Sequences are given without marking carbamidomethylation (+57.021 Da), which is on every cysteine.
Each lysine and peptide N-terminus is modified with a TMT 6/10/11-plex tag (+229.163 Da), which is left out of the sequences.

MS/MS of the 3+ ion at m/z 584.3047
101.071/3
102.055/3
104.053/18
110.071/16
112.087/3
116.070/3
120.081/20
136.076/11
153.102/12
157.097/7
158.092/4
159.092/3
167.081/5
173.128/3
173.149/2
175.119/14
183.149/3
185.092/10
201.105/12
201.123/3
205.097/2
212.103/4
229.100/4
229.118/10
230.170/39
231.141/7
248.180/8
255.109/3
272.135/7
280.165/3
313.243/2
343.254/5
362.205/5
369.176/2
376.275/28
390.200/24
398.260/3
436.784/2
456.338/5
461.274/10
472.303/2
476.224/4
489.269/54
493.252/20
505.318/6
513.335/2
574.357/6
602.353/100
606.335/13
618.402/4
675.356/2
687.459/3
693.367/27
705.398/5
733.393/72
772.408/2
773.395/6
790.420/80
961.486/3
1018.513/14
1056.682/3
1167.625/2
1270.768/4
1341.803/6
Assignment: CVLMPMPSLGFNR, confident, 99%
Modified residues: only the fixed ones
Chemical formula: C74[13C]4H128N19[15N]O19S3
Theoretical neutral mass: 1749.8931 Da
Cleavages seen: 9 of 12
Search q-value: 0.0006
Measured neutral mass: 1749.892 Da
Annotated peaks: 104.05 imm(M) | 112.09 imm(R-NH3) | 120.08 imm(F) | 157.10 internal PS-CO | 158.09 y1-NH3 | 167.08 internal PS-H2O | 173.13 internal SL-CO | 175.12 y1 | 185.09 internal PS | 201.11 internal MP-CO | 201.12 internal SL | 205.10 internal GF | 229.10 internal MP | 230.17 cleaved tag | 272.14 y2-NH3 | 362.21 a1 | 390.20 b1 | 461.27 a2 | 476.22 y4-NH3 | 489.27 b2 | 493.25 y4 | 574.36 a3 | 602.35 b3 | 606.34 y5 | 675.36 y6-H2O | 693.37 y6 | 705.40 a4 | 733.39 b4 | 772.41 y7-H2O | 773.40 y7-NH3 | 790.42 y7 | 961.49 b6 | 1018.51 y9

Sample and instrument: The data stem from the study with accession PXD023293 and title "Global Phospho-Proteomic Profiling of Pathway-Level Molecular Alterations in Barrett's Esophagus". Sample origin: Homo sapiens. Sample details: material: esophageal biopsy; multiplexed: Barrett's esophagus, paired adjacent normal and non-Barrett's control biopsies. Protein digestion was performed with trypsin. Tandem mass spectra were obtained on Q Exactive HF-X. The software merged each recognised isotope cluster into one peak at charge 1.